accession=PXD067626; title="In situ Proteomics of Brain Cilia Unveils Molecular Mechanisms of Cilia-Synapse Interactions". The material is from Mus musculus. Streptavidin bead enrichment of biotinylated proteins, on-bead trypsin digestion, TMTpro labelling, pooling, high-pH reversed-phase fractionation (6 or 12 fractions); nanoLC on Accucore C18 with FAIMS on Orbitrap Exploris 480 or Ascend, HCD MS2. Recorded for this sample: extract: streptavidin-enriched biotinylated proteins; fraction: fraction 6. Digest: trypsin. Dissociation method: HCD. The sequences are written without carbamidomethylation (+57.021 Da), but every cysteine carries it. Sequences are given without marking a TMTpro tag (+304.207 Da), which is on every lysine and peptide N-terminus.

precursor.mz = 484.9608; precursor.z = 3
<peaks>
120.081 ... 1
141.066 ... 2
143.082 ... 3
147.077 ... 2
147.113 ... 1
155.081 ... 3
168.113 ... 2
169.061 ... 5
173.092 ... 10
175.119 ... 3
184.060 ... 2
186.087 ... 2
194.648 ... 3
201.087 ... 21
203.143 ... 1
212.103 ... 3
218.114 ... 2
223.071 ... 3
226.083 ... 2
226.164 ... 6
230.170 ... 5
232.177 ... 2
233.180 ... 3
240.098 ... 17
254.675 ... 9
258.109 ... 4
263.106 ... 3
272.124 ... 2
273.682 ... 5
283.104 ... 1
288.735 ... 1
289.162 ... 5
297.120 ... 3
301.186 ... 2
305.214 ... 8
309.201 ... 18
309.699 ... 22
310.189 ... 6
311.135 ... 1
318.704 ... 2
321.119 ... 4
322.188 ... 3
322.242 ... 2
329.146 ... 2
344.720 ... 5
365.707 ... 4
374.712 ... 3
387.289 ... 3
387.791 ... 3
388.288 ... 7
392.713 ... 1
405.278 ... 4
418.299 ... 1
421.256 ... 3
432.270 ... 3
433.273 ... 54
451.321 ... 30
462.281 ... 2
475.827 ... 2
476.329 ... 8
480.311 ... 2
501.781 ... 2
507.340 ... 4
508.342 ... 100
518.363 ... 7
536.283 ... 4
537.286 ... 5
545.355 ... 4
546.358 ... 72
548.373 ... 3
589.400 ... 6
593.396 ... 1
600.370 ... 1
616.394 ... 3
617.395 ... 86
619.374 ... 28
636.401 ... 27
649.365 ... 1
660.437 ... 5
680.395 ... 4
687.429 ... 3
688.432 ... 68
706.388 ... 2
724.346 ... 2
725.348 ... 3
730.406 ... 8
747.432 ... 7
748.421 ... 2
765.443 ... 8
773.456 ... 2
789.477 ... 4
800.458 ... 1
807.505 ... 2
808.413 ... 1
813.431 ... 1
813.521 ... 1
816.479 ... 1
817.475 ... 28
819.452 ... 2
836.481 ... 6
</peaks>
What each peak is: y1 +K at 451.32, y1++ at 226.16, y2 +G at 508.34, y2++ at 254.68, y3 +Q at 636.40, y3++ at 318.70, y4 +E at 765.44, y5 +A at 836.48, b1 +Q at 433.27, b2 +L at 546.36, b3 +A at 617.40, b4 +A at 688.43, b5 +E at 817.48, y3-NH3 at 619.37, y3-NH3++ at 310.19, y4-H2O at 747.43, y4-NH3 at 748.42, y4-NH3++ at 374.71, y5-NH3 at 819.45, b3-NH3 at 600.37, a1 at 405.28, a2 at 518.36, a3 at 589.40, a4 at 660.44, a5 at 789.48, int AA at 143.08, int AE-CO at 173.09, int QG at 186.09, int AE at 201.09, int EQ-H2O at 240.10, int EQ at 258.11, int AAE at 272.12, int AEQ-H2O at 311.14, int AEQ at 329.15, tag ion at 305.21
Top candidate: QLAAEQGK
Probability: 99%
Modified residues: only the fixed ones | Molecular formula: C51[13C]14H111N13[15N]4O19 | Bond coverage: 7 of 7 | Source protein: Electron transfer flavoprotein-ubiquinone oxidoreductase, mitochondrial (Etfdh, Q921G7) | Position in protein: 88-95 | Taxon: Mus musculus | Order not fixed by the main ion series: none